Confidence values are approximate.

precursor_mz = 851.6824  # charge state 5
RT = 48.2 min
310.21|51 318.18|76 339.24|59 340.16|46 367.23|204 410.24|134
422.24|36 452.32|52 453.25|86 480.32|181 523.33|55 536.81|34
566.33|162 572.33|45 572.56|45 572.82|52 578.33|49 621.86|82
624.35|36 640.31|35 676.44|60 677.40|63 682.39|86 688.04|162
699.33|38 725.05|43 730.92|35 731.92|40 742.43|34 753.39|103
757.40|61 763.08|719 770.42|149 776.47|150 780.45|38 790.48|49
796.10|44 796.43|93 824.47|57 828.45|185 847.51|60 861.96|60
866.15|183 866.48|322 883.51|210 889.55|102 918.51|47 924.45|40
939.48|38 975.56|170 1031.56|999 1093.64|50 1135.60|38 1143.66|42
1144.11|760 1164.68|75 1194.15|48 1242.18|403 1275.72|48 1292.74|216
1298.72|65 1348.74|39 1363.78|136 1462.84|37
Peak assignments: 310.21: internal VLP, 318.18: b3, 367.23: internal PAVV, 410.24: internal PLAQ, 422.24: internal PVPQ, 453.25: internal LPQN, 480.32: internal PAVVL, 566.33: internal PQNIL, 578.33: internal PLAQPA, 624.35: y5, 640.31: b6-NH3, 682.39: y12²⁺, 688.04: y18³⁺, 731.92: y13²⁺, 742.43: a7, 753.39: b7-NH3, 763.08: y20³⁺, 770.42: b7, 796.10: y21³⁺, 796.43: y21³⁺ iso1, 824.47: y7, 828.45: y22³⁺, 861.96: y15²⁺, 866.15: y23³⁺, 866.48: b8-NH3, 883.51: b8, 918.51: y16²⁺, 939.48: y8, 1031.56: y18²⁺, 1093.64: b10, 1135.60: y20-NH3²⁺, 1144.11: y20²⁺, 1164.68: b11, 1242.18: y22²⁺, 1275.72: b12-NH3, 1292.74: b12, 1298.72: y23²⁺, 1363.78: y12, 1462.84: y13
Best match: GFLPQNILPLAQPAVVLPVPQPEIMEVPKAKDTVYTKGR
Reliability: near certain
Next best: -
Modifications: none | Mass error: +2.5 ppm | Share of listed intensity explained: 81% | Source protein: Beta-casein (CSN2, P05814) | Location: 75-113 | Species: Homo sapiens | Observed mass: 4253.376 Da

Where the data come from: Species of origin: Homo sapiens. The study asks whether peptides from dietary cow's milk proteins pass into human breast milk. Breast milk from mothers drinking a cup of bovine milk daily was compared, in blinded assays, with milk from mothers on a strict dairy-free diet, using LC-MS/MS peptide identification alongside Western blot and ELISA. The sample: material: breast milk. MS/MS fragmentation: HCD.